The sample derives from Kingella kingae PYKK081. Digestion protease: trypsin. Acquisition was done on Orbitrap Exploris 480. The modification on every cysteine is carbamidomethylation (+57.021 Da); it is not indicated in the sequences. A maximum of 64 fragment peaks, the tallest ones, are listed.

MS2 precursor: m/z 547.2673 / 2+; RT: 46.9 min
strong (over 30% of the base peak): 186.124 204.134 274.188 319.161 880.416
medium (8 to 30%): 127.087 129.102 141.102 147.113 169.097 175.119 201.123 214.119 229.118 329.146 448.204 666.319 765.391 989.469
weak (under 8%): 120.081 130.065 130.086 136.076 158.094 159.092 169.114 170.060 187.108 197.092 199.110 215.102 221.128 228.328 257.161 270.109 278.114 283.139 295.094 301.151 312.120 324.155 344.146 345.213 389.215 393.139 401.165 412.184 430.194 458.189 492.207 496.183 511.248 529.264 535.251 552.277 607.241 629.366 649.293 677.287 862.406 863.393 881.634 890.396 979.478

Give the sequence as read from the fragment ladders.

The precursor appears at m/z 547.2673 with charge 2+; its neutral mass is 1092.520 Da.

y series, C-terminal end first, starting from the mass of water plus a proton (19.018):
y1 175.119: +156.101 = R
y2 274.188: +99.069 = V
y3 389.215: +115.027 = D
y4 552.277: +163.062 = Y
y5 666.319: +114.042 = N
y6 765.391: +99.072 = V
y7 880.416: +115.025 = D
y8 979.478: +99.062 = V
Step from the last y ion to MH+: 114.05 = N

b-ion ladder, read starting at the N-terminus, from a single proton (1.007):
b2 214.119: +213.112 = a gap (could be G + R, or N + V, in either order)
b3 329.146: +115.027 = D

Result: NVDVNYDVR, 1092.520 Da (calculated).

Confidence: secure
Assignments: [(136.076, "imm. Y"), (158.094, "y1-NH3+"), (175.119, "y1+"), (186.124, "a2+"), (187.108, "int VD-CO"), (197.092, "b2-NH3+"), (214.119, "b2+"), (215.102, "int VD"), (257.161, "y2-NH3+"), (274.188, "y2+"), (278.114, "int NY"), (301.151, "a3+"), (312.120, "b3-NH3+"), (329.146, "b3+"), (389.215, "y3+"), (393.139, "int NYD"), (492.207, "int DVNY"), (535.251, "y4-NH3+"), (552.277, "y4+"), (649.293, "y5-NH3+"), (666.319, "y5+"), (765.391, "y6+"), (862.406, "y7-H2O+"), (863.393, "y7-NH3+"), (880.416, "y7+"), (979.478, "y8+")]